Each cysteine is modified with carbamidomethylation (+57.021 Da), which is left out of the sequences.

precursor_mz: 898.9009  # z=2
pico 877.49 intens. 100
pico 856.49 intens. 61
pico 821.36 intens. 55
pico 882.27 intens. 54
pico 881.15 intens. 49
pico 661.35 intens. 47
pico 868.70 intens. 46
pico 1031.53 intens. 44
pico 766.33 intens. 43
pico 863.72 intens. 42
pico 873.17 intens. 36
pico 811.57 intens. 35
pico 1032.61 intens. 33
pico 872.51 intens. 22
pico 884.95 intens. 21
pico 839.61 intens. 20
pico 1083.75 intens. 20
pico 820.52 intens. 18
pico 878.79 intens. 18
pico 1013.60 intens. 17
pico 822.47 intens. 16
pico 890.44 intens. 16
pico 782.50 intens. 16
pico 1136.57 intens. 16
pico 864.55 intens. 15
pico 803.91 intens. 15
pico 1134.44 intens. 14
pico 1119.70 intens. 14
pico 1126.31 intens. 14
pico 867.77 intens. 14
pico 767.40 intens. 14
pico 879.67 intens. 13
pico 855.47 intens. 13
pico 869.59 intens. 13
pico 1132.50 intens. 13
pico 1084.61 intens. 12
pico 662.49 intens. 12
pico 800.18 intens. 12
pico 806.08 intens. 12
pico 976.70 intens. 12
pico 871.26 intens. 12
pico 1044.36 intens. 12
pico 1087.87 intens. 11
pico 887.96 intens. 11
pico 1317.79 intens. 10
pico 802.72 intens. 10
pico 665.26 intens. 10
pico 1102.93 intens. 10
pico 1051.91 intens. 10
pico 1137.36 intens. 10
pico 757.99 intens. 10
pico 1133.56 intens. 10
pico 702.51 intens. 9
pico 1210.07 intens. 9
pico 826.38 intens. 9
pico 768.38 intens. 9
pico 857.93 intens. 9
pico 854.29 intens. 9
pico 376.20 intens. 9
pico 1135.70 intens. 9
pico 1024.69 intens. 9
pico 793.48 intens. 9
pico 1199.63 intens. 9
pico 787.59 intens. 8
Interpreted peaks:
821.36  y(7)
661.35  y(6)
1031.53  y(9)
766.33  b(7)
1032.61  y(9) iso1
820.52  y(15)^2
822.47  y(7) iso1
1136.57  b(10)
767.40  b(7) iso1
1132.50  y(10)
662.49  y(6) iso1
665.26  b(6)
1133.56  y(10) iso1
376.20  b(3)
ID: (carb)-NFASSDTPLCPLCGSK
Chance of being right: 0.40
Also possible: n/a

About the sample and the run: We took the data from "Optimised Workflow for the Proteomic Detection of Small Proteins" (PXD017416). Sample: Bacillus subtilis subsp. subtilis str. 168. Sample details: strain: 168 trp+; material: cells; extract: Lys-C digest; method: LTQ Orbitrap Elite, CID. Fragmentation technique: CID. Fragment m/z values are accurate only to about 0.5.